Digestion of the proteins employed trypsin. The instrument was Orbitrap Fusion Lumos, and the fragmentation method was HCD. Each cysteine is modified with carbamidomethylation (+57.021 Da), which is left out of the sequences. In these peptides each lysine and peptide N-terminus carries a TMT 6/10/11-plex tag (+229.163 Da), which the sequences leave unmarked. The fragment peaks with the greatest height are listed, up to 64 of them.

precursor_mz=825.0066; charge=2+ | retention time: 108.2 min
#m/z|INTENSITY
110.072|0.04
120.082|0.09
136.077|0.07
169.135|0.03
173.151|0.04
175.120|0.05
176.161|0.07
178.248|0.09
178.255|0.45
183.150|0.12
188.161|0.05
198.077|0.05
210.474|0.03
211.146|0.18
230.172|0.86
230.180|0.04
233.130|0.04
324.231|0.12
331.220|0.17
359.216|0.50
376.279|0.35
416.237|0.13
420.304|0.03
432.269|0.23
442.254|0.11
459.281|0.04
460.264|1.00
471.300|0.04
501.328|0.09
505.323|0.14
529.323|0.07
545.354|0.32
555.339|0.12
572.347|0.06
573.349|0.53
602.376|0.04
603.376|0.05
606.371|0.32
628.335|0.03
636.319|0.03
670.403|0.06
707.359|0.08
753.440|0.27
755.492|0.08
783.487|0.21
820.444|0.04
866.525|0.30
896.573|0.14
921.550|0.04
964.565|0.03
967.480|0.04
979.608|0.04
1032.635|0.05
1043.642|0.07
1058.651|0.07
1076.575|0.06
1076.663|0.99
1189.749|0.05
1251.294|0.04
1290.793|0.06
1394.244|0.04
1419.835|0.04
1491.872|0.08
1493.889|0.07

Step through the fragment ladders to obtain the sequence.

Neutral precursor mass: 1647.999 Da, from m/z 825.0066 at charge 2+.

We read the y series from the C-terminus, starting from water plus a proton (19.018):
y1 376.279: +357.261 = K(+229.16)
y2 505.323: +129.044 = E
y3 606.371: +101.048 = T
y4 753.440: +147.069 = F
y5 866.525: +113.085 = L/I
y6 979.608: +113.083 = L/I
y7 1076.663: +97.055 = P
y8 1189.749: +113.086 = L/I
y9 1290.793: +101.044 = T
From the last y ion up to MH+: 358.21 = E with the terminal +229.16

b fragments, read from the N-terminus, starting with one proton (1.007):
b1 359.216: +358.209 = E with the terminal +229.16
b2 460.264: +101.048 = T
b3 573.349: +113.085 = L/I
b4 670.403: +97.054 = P
b5 783.487: +113.084 = L/I
b6 896.573: +113.086 = L/I
b7 1043.642: +147.069 = F
Taking water and the last b ion from MH+ leaves 587.35 = an open gap

Peptide match ETIPILFTEK; calc. mass 1647.985 Da. The ladders do not distinguish L from I.

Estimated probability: 99%
Explained peaks: 460.264: b_2, 1076.663: y_7, 230.172: intact tag, 573.349: b_3, 359.216: b_1, 376.279: y_1, 606.371: y_3, 545.354: a_3, 866.525: y_5, 753.440: y_4, 432.269: a_2, 783.487: b_5, 211.146: int IP, 331.220: a_1, 896.573: b_6, 505.323: y_2, 555.339: b_3-H2O, 183.150: int IP-CO, 324.231: int IPI, 442.254: b_2-H2O, 120.082: Imm-F, 755.492: a_5, 1058.651: y_7-H2O, 1043.642: b_7, 670.403: b_4, 1290.793: y_9, 572.347: int PILFT, 1189.749: y_8, 979.608: y_6, 471.300: int PILF